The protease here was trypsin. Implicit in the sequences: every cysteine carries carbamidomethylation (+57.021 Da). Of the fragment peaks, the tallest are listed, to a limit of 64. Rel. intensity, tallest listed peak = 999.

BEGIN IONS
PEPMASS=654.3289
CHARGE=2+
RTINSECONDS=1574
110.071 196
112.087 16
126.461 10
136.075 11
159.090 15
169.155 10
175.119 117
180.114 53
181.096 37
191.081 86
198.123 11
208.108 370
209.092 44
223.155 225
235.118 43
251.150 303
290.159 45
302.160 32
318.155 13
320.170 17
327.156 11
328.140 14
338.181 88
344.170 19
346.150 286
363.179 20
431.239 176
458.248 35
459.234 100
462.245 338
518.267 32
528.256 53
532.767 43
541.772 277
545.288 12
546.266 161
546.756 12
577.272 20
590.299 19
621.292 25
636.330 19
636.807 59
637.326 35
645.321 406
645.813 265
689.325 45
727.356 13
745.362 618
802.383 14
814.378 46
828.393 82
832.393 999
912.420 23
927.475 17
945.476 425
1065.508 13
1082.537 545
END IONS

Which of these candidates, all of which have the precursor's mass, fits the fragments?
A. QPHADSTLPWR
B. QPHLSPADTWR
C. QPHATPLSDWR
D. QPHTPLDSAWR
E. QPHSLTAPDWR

Candidate B: QPHLSPADTWR.

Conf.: 99%
Fragment assignments:
y7: 832.393
y6: 745.362
y9: 1082.537
y8: 945.476
precursor-18^2+: 645.321
b2-18: 208.108
y3: 462.245
HL internal: 251.150
b3-17: 346.150
y9^2+: 541.772
precursor-17^2+: 645.813
HL-28 internal: 223.155
H immonium: 110.071
b5-17: 546.266
y1: 175.119
b4-17: 459.234
HLS internal: 338.181
b8-18: 828.393
y7-18: 814.378
b2-17: 209.092
PH internal: 235.118
y9-18^2+: 532.767
b4-18: 458.248
b3: 363.179
y4: 577.272
y2-17: 344.170
y10^2+: 590.299
y8-18: 927.475
HLS-18 internal: 320.170
R-17 immonium: 112.087
W immonium: 159.090
y9-17: 1065.508
y6-18: 727.356
b5-18: 545.288
a2: 198.123